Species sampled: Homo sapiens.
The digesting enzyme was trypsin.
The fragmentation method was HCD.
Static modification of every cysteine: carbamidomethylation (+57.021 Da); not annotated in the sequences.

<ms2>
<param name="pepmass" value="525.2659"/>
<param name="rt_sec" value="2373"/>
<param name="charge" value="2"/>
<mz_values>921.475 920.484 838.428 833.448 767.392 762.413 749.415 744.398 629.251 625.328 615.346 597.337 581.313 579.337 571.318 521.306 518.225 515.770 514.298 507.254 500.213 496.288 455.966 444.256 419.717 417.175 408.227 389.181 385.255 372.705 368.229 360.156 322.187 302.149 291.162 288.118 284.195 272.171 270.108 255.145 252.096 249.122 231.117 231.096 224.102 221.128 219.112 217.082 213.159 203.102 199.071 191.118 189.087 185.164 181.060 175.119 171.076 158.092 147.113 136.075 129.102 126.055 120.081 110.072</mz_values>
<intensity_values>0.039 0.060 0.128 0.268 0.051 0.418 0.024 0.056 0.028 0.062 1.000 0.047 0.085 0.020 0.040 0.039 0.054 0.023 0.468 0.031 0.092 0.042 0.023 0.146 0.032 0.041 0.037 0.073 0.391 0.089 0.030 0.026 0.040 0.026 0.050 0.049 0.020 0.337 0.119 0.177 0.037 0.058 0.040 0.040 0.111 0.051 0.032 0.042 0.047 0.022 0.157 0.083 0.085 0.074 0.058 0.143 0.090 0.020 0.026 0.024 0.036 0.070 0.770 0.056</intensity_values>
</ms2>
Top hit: Q[Deamidated]SAFTELPR (0.99)
Mods: deamidation on Q1
Molecular formula: C46H72N12O16
Error: -1.6 ppm
Intensity explained: 75%
Cleavages seen: 8 of 8
Neutral mass: 1048.517 Da
Assigned peaks:
120.081,F immonium
158.092,y1-NH3
175.119,y1
189.087,a2
191.118,int AF-CO
199.071,b2-H2O
203.102,int TE-CO
217.082,b2
219.112,int AF
221.128,int FT-CO
231.096,int TE
249.122,int FT
255.145,y2-NH3
270.108,b3-H2O
272.171,y2
288.118,b3
368.229,y3-NH3
372.705,y6-H2O(2+)
385.255,y3
408.227,y7-H2O(2+)
417.175,b4-H2O
496.288,y4-H2O
514.298,y4
518.225,b5-H2O
597.337,y5-H2O
615.346,y5
744.398,y6-H2O
762.413,y6
833.448,y7
920.484,y8